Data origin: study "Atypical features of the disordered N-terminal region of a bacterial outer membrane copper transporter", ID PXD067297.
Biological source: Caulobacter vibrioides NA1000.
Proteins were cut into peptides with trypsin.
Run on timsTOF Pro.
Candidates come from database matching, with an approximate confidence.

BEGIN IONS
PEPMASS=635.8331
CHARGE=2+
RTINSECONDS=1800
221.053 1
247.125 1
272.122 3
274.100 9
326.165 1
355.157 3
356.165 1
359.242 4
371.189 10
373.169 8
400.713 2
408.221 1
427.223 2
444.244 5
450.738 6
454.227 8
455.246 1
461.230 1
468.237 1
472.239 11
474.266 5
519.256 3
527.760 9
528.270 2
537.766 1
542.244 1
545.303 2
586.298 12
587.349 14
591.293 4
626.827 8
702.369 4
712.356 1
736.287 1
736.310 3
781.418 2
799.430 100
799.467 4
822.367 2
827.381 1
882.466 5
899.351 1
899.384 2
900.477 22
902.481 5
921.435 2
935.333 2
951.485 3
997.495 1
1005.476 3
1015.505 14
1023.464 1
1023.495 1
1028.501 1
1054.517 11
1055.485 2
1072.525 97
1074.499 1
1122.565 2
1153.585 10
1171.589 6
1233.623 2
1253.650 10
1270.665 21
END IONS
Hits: {"VVGDTPDLDIAR": "99%"}
Mods: none
Precursor mass error: -3.8 ppm
Cleavages seen: 9 of 11
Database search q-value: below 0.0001
Protein's organism: Caulobacter vibrioides
Precursor neutral mass: 1269.652 Da
Order not shown by the fragments: I10-R12
Explained peaks: 272.122 = internal VGD, 359.242 = y3, 371.189 = b4, 373.169 = internal VGDT, 444.244 = a5, 450.738 = y8^2, 454.227 = b5-18, 472.239 = b5, 474.266 = y4, 527.760 = y10-18^2, 586.298 = y11^2, 587.349 = y5, 626.827 = precursor-18^2, 702.369 = y6, 781.418 = y7-18, 799.430 = y7, 882.466 = y8-18, 900.477 = y8, 997.495 = y9-18, 1015.505 = y9, 1054.517 = y10-18, 1055.485 = y10-17, 1072.525 = y10, 1153.585 = y11-18, 1171.589 = y11, 1270.665 = precursor